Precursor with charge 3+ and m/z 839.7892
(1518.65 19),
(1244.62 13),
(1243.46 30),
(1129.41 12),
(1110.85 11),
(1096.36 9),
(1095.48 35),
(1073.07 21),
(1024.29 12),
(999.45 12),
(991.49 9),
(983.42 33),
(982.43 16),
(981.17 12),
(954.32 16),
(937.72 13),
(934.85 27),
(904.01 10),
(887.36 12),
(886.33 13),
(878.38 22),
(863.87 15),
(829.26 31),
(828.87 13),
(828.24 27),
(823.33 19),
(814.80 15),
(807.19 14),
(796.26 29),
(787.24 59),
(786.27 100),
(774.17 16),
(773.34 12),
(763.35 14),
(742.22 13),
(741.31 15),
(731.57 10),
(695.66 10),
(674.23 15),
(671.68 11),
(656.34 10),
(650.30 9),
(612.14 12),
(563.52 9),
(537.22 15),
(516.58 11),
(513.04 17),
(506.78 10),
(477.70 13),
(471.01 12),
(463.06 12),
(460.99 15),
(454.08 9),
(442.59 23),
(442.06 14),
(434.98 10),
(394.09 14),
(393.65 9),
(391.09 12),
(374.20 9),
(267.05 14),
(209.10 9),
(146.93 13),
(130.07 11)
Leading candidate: SAIRDENPVLFFEHVLLYNLK
How sure: confident
Molecular formula: C118H181N29O32; Share of listed intensity explained: 41%; Bond coverage: 12 of 20; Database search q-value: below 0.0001; Protein match: Transketolase, central region (Tery_5078, Q10UU3); Position in protein: 160-180; Measured neutral mass: 2516.346 Da; Order not fixed by the main ion series: S1-N7, F11-E13
Matched peaks: y1 146.93, y3 374.20, y4 537.22, y5 650.30, y6 763.35, y8 999.45, b7 786.27, b7^2+ 394.09, b8^2+ 442.59, b9 982.43, b10 1095.48, b13 1518.65, b14^2+ 828.24, b15^2+ 878.38, b16^2+ 934.85, b17^2+ 991.49, b19^2+ 1129.41, b7 M+1 787.24, b10 M+1 1096.36

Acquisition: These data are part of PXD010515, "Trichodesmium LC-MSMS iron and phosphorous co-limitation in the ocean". The biological material was derived from Trichodesmium erythraeum IMS101. Experimental condition: strain: IMS101. Enzymatic digestion was performed using trypsin. Run on Orbitrap Fusion. Fragment masses are of low resolution, good to about 0.5 m/z.